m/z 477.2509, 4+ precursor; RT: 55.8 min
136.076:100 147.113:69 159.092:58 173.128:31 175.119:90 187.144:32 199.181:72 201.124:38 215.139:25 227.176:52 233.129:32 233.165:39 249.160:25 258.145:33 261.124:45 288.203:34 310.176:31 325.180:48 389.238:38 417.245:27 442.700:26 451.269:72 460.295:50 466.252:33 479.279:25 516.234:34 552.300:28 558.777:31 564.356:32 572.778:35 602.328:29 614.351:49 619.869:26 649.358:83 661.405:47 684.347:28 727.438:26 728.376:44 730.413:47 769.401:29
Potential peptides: {"FLHC(cam)TEKDLIPYLEK": "fairly confident"}
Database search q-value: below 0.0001
Measured neutral mass: 1904.974 Da
Stretches of unproven order: F1-D8, L13-E14
Assignments: y1 +K at 147.113, y3 +LE at 389.238, y4 +Y at 552.300, y5 +P at 649.358, y5^2 at 325.180, b8^2 at 516.234, b9^2 +L at 572.778, y2-H2O at 258.145, a2 at 233.165, immonium Y at 136.076

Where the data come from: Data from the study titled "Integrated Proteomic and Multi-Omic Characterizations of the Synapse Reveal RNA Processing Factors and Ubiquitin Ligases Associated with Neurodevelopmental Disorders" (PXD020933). Species listed for the study: Homo sapiens and Mus musculus. Sample conditions: strain: hiPSC-derived induced neurons; material: induced neurons; time: 3 weeks; extract: postsynaptic density fraction. The peptides result from digestion with trypsin. Precursors were fragmented using HCD; instrument: Q Exactive.